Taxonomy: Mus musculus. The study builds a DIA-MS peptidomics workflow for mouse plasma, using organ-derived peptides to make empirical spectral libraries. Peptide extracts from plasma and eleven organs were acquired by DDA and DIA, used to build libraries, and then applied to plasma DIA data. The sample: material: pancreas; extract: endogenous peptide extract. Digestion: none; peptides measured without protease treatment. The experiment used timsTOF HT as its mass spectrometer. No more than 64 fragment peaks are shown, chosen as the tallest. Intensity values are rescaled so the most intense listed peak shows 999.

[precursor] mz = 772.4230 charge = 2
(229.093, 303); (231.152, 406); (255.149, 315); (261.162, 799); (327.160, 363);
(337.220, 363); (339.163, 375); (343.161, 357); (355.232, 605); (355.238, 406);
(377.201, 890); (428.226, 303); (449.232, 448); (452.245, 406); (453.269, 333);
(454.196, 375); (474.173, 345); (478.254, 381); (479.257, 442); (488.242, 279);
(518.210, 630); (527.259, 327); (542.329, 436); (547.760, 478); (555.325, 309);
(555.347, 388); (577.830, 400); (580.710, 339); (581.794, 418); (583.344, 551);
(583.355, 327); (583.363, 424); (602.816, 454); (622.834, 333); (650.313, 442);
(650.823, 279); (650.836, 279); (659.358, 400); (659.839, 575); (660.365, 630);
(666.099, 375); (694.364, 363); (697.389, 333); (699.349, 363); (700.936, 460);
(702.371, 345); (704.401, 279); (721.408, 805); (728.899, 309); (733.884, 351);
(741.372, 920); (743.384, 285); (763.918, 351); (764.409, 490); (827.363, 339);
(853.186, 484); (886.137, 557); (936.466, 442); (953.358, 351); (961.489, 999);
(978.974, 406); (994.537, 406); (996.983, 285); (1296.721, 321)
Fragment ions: y3 at 377.201, y4 at 478.254, y8 at 961.489, b3 at 355.232, b5 at 583.344, b6 at 697.389, y6-17 at 702.371, y11-17(2+) at 650.823, b3-18 at 337.220, b8-17 at 936.466, a5 at 555.347, precursor-17(2+) at 763.918, EVN internal at 343.161
Rank 1: LLQEVNQQLTKET
Confidence in the match: very likely
Chemical formula: C66H114N18O24
Theoretical neutral mass: 1542.8253 Da
Precursor mass error: +4.0 ppm
Matched intensity: 23%
Bond coverage: 5 of 12
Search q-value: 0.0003
Precursor neutral mass: 1542.831 Da
Order not fixed by the main ion series: L1-Q3, E4-V5, Q7-L9, K11-T13